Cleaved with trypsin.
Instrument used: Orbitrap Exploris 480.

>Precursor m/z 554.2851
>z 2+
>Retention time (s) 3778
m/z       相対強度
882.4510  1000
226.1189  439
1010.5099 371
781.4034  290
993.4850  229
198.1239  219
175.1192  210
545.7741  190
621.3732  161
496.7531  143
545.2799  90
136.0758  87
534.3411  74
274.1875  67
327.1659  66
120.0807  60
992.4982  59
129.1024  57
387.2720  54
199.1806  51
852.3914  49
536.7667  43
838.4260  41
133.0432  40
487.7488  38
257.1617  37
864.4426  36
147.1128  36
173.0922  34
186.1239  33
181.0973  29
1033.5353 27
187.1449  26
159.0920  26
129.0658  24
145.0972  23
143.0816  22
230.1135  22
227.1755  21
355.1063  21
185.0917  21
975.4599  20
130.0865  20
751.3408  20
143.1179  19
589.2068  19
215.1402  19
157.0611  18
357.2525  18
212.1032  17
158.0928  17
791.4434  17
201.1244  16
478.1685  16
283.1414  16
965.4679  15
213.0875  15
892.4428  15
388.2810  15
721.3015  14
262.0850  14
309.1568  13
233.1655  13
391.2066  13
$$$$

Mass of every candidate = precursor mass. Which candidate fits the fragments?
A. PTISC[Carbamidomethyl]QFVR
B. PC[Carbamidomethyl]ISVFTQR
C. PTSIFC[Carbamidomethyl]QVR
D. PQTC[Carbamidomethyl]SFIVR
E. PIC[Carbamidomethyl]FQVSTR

D.

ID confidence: 99%
Fragment ions:
mz,ion
120.08,imm(F)
133.04,imm(C(cam))
158.09,y1-17
175.12,y1
198.12,a2
212.10,int. QT-18
226.12,b2
230.11,int. QT
257.16,y2-17
262.09,int. TC[Carbamidomethyl]
274.19,y2
309.16,b3-18
327.17,b3
387.27,y3
391.21,y6^2
496.75,y8-18^2
534.34,y4
545.28,precursor-18^2
545.77,precursor-17^2
621.37,y5
721.30,b6
781.40,y6
864.44,y7-18
882.45,y7
992.50,y8-18
993.49,y8-17
1010.51,y8